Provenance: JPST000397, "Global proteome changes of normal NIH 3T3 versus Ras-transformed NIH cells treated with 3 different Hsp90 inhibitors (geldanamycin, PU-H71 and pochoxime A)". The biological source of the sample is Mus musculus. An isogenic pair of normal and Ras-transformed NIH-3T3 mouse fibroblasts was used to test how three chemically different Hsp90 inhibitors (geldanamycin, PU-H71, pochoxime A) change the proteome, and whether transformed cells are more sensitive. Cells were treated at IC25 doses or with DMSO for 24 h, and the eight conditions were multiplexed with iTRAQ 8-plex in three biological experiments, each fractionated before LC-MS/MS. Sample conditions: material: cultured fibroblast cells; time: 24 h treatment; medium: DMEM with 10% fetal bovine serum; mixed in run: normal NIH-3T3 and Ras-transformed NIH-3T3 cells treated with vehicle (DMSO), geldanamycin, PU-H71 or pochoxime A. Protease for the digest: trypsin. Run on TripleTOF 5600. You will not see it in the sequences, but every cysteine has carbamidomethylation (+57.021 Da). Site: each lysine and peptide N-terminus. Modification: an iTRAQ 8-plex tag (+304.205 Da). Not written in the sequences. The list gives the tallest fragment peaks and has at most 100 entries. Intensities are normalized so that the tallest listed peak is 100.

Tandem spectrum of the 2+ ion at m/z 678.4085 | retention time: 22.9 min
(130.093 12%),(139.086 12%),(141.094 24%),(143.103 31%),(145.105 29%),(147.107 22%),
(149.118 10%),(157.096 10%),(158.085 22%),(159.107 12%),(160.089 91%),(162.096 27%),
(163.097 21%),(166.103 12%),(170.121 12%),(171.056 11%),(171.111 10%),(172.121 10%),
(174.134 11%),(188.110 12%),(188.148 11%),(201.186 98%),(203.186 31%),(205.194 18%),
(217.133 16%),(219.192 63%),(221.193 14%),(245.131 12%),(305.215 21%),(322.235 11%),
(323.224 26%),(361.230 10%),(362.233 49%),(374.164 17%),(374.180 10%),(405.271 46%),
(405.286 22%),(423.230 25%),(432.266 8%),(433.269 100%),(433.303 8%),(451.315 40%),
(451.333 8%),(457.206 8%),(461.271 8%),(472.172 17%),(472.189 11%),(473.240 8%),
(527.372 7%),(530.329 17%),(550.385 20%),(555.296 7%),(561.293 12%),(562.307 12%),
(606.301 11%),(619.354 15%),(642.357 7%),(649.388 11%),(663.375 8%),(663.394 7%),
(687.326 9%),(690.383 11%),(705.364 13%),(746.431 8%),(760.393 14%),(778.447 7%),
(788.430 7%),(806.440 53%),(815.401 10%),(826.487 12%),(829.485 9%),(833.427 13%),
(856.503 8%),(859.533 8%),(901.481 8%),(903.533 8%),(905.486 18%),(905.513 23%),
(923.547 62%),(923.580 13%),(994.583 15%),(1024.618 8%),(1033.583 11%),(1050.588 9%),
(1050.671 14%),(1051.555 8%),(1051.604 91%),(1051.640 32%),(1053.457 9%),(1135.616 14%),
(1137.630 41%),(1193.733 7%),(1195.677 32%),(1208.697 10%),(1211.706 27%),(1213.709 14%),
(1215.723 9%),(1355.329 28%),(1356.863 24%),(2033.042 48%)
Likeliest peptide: GAPFEVK (95%)
Mods: only the fixed ones
Theoretical neutral mass: 1354.8070 Da
Mass error: -3.4 ppm
Matched intensity: 23%
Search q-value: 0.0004
Taxon: Mus musculus
Observed mass: 1354.802 Da
Residues the ladder does not order: F4-E5
Assigned peaks: 451.32 y(1), 550.39 y(2), 826.49 y(4), 923.55 y(5), 994.58 y(6), 362.23 b(1), 433.27 b(2), 530.33 b(3), 806.44 b(5), 905.51 b(6), 433.30 y(1)-H2O, 788.43 b(5)-H2O, 405.27 a(2), 473.24 internal PFEV